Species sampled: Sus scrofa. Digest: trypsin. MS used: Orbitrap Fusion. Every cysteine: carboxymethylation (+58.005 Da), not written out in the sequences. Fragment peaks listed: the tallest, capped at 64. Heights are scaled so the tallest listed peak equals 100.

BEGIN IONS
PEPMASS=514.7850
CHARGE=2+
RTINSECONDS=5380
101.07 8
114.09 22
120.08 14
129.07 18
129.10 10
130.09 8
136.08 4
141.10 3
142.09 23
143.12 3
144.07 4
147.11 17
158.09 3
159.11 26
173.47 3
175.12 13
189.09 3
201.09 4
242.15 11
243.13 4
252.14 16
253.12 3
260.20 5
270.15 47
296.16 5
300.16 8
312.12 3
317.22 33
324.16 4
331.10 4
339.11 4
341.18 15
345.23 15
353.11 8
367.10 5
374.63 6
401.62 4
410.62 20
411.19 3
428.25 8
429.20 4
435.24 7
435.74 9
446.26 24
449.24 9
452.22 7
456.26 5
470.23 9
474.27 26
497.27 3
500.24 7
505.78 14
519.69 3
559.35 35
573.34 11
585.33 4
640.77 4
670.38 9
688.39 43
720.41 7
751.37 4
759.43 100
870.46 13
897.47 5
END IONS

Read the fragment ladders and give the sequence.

Given a precursor m/z of 514.7850 and a charge of 2+, the neutral mass equals 1027.555 Da.

y series, reading in from the C-terminus, initial value water plus a proton (19.018):
y1 147.11: +128.09 = K
y2 260.20: +113.09 = L/I
y3 317.22: +57.02 = G
y4 446.26: +129.04 = E
y5 559.35: +113.09 = L/I
y6 688.39: +129.04 = E
y7 759.43: +71.04 = A
The gap from the last y ion to the whole peptide (MH+) is 269.13, which corresponds to a gap, left open

b series, N-terminal end first, starting from the mass of a proton (1.007):
b1 142.09: +141.08 = L/I with the terminal +27.99
b2 270.15: +128.06 = Q
b3 341.18: +71.03 = A
b4 470.23: +129.05 = E

Peptide match (fo)-LQAEIEGLK; calc. mass 1027.555 Da. These steps cannot tell L from I.

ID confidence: probable
Annotated peaks: [(101.07, "imm. Q"), (114.09, "a1"), (129.10, "y1-H2O"), (130.09, "y1-NH3"), (142.09, "b1"), (147.11, "y1"), (201.09, "int AE"), (242.15, "a2"), (243.13, "int EI"), (252.14, "b2-H2O"), (253.12, "b2-NH3"), (260.20, "y2"), (270.15, "b2"), (300.16, "int IEG"), (317.22, "y3"), (324.16, "b3-NH3"), (341.18, "b3"), (428.25, "y4-H2O"), (429.20, "int EIEG"), (435.24, "y8-H2O++"), (446.26, "y4"), (452.22, "b4-H2O"), (470.23, "b4"), (505.78, "parent-H2O++"), (559.35, "y5"), (670.38, "y6-H2O"), (688.39, "y6"), (751.37, "b7-H2O"), (759.43, "y7"), (870.46, "y8-NH3")]